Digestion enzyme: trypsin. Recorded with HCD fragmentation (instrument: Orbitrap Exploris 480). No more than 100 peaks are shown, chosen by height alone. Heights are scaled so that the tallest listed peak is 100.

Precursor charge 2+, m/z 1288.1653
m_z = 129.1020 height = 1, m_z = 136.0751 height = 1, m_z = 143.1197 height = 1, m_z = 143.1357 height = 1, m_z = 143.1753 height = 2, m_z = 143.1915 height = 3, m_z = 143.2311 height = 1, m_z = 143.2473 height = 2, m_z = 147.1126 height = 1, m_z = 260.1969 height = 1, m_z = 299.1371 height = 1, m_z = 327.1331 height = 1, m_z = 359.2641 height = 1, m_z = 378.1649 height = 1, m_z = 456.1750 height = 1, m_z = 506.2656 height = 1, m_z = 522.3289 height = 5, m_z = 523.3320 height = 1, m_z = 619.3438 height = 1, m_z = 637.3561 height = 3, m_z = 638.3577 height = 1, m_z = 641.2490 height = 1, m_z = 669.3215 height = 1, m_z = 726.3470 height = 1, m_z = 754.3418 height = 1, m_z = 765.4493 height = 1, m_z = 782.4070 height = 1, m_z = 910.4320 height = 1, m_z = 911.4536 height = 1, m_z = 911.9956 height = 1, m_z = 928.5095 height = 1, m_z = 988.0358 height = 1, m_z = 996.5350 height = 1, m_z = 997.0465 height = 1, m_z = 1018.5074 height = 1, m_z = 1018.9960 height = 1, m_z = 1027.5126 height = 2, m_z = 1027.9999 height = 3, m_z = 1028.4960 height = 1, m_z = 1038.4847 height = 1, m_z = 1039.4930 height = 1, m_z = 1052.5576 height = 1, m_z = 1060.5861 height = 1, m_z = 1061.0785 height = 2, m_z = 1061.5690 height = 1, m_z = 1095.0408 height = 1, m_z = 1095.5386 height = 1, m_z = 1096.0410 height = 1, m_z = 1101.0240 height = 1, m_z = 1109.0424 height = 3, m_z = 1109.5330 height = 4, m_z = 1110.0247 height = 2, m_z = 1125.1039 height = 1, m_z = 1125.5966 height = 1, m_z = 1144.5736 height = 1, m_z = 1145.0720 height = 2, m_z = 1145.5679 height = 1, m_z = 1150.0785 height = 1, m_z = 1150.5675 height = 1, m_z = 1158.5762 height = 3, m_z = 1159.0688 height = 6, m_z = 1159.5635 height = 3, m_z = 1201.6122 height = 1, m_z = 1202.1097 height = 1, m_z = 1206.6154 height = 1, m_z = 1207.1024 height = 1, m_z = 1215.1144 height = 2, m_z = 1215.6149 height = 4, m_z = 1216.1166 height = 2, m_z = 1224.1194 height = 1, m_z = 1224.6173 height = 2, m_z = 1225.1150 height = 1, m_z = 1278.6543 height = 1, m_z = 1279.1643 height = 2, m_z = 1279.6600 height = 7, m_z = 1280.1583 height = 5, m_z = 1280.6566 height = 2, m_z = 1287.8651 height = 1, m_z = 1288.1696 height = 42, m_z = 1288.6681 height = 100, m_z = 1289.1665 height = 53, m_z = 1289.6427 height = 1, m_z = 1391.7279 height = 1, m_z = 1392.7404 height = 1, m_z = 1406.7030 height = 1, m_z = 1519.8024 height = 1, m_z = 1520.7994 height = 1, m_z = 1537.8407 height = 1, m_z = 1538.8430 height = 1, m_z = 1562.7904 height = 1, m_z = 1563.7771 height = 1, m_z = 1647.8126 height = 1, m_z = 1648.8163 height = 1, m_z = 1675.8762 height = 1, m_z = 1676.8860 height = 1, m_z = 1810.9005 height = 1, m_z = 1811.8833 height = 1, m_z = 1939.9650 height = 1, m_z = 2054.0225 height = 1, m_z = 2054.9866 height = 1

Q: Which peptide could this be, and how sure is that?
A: YYEQGIGVQPNRELYKDYVLK
Est. probability: 99%

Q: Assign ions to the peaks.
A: y1-H2O at 129.1020 | Y immonium at 136.0751 | y1 at 147.1126 | y2 at 260.1969 | a2 at 299.1371 | b2 at 327.1331 | y3 at 359.2641 | DYV internal at 378.1649 | b3 at 456.1750 | y4 at 522.3289 | y4 M+1 at 523.3320 | y5-H2O at 619.3438 | y5 at 637.3561 | y5 M+1 at 638.3577 | b5 at 641.2490 | a6 at 726.3470 | b6 at 754.3418 | y6 at 765.4493 | b8 at 910.4320 | y7 at 928.5095 | y17-NH3^2+ at 988.0358 | y17^2+ at 996.5350 | b17-H2O^2+ at 1018.5074 | b17-NH3^2+ at 1018.9960 | b17^2+ at 1027.5126 | b9 at 1038.4847 | b9 M+1 at 1039.4930 | y18^2+ at 1060.5861 | y18^2+ M+1 at 1061.0785 | b18^2+ at 1109.0424 | y19^2+ at 1125.1039 | y19^2+ M+1 at 1125.5966 | b19^2+ at 1158.5762 | b19^2+ M+1 at 1159.0688 | b19^2+ M+2 at 1159.5635 | y20^2+ at 1206.6154 | b20^2+ at 1215.1144 | b20^2+ M+1 at 1215.6149 | b20^2+ M+2 at 1216.1166 | precursor-NH3^2+ at 1279.6600 | precursor-NH3^2+ M+1 at 1280.1583 | precursor-NH3^2+ M+2 at 1280.6566 | precursor^2+ at 1288.1696 | precursor^2+ M+1 at 1288.6681 | precursor^2+ M+2 at 1289.1665 | y12-H2O at 1519.8024 | y12-NH3 at 1520.7994 | y12 at 1537.8407 | y12 M+1 at 1538.8430 | b14 at 1647.8126 | b14 M+1 at 1648.8163 | b15 at 1810.9005 | b17 at 2054.0225

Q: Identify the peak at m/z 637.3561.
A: The ion y5 gives the peak at m/z 637.3561; it corresponds to the last 5 residues (DYVLK), charge 1+.

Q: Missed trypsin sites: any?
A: The count is 2, after R12 and K16.

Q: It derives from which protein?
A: Sel1 domain protein repeat-containing protein (Amuc_2163, B2UPU2), residues 764 to 784.